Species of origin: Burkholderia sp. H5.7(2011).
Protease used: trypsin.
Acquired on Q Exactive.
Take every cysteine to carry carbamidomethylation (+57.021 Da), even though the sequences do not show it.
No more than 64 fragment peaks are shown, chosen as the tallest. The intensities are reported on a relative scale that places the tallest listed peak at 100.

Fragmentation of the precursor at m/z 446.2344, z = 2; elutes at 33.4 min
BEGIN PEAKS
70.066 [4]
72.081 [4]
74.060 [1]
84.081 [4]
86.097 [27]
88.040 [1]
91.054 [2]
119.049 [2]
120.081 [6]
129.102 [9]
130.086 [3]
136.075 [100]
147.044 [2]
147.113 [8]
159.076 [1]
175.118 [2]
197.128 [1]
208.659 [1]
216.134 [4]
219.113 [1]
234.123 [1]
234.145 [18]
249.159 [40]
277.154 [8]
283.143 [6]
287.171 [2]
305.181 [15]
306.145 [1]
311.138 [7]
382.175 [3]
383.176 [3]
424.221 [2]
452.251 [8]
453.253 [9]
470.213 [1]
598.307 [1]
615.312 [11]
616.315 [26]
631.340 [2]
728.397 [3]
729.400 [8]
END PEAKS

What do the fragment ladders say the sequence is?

For precursor m/z 446.2344 and charge 2+: neutral mass 890.454 Da.

We read the y series from the C-terminus, starting from water plus a proton (19.018):
y1 147.113: +128.095 = K
y2 234.145: +87.032 = S
y3 305.181: +71.036 = A
y4 452.251: +147.070 = F
y5 615.312: +163.061 = Y
y6 728.397: +113.085 = L/I
Gap from the last y ion to MH+: 163.06 = Y

Match = YLYFASK, mass (calc.) = 890.454 Da. The steps do not tell L from I, so the letters chosen there are not shown by the ladders.

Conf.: 99%
Marked peaks: 84.081 immonium K-NH3 | 86.097 immonium L/I | 120.081 immonium F | 129.102 y1-H2O | 130.086 y1-NH3 | 136.075 immonium Y | 147.113 y1 | 159.076 internal AS | 216.134 y2-H2O | 219.113 internal FA | 234.145 y2 | 249.159 a2 | 277.154 b2 | 283.143 internal YF-CO | 287.171 y3-H2O | 305.181 y3 | 306.145 internal FAS | 311.138 internal YF | 382.175 internal YFA | 424.221 internal LYF | 452.251 y4 | 615.312 y5 | 728.397 y6